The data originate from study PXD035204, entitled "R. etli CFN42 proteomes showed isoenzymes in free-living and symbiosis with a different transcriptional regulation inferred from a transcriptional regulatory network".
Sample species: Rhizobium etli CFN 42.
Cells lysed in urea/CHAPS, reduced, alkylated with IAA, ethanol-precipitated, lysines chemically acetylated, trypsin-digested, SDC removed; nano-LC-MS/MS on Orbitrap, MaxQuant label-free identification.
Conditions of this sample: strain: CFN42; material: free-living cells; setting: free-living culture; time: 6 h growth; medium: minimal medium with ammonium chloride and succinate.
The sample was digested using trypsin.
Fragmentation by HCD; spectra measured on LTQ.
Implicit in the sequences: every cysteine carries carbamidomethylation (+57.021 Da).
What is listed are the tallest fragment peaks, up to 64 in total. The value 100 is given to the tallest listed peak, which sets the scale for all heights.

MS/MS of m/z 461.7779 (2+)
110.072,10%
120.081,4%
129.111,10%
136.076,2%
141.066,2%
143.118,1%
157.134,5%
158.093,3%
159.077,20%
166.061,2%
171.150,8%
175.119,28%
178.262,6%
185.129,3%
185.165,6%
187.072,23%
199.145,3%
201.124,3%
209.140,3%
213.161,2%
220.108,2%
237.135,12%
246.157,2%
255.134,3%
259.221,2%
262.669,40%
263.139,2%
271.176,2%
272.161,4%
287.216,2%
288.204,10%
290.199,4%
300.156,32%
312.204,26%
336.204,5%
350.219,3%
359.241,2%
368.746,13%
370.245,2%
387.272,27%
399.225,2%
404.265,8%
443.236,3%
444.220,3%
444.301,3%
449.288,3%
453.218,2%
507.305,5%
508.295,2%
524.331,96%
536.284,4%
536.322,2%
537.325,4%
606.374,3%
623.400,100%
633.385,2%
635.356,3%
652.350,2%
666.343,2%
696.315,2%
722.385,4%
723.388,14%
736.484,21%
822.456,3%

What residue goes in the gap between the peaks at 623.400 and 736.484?
The difference is 113.084, which corresponds to leucine or isoleucine (L/I), residue mass 113.084.

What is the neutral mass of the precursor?
The m/z less the proton mass (1.00728), all multiplied by 2, is 921.541 Da.

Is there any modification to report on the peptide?
No, there is none to report.

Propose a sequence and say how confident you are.
DAIVHVLR - confident

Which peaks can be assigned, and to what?
110.07 is Imm-H; 157.13 is int AI-28; 158.09 is y1-17; 159.08 is a2; 175.12 is y1; 185.13 is int AI; 185.17 is int IV-28; 187.07 is b2; 209.14 is int VH-28; 213.16 is int IV; 237.14 is int VH; 262.67 is y4(2+); 271.18 is y2-17; 272.16 is a3; 288.20 is y2; 300.16 is b3; 312.20 is y5(2+); 336.20 is int VHV; 350.22 is int IVH; 368.75 is y6(2+); 370.25 is y3-17; 387.27 is y3; 399.23 is b4; 404.27 is y7(2+); 449.29 is int IVHV; 507.31 is y4-17; 524.33 is y4; 536.28 is b5; 606.37 is y5-17; 623.40 is y5; 635.36 is b6; 736.48 is y6

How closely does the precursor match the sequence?
Calc. m/z 461.7771, error +1.8 ppm.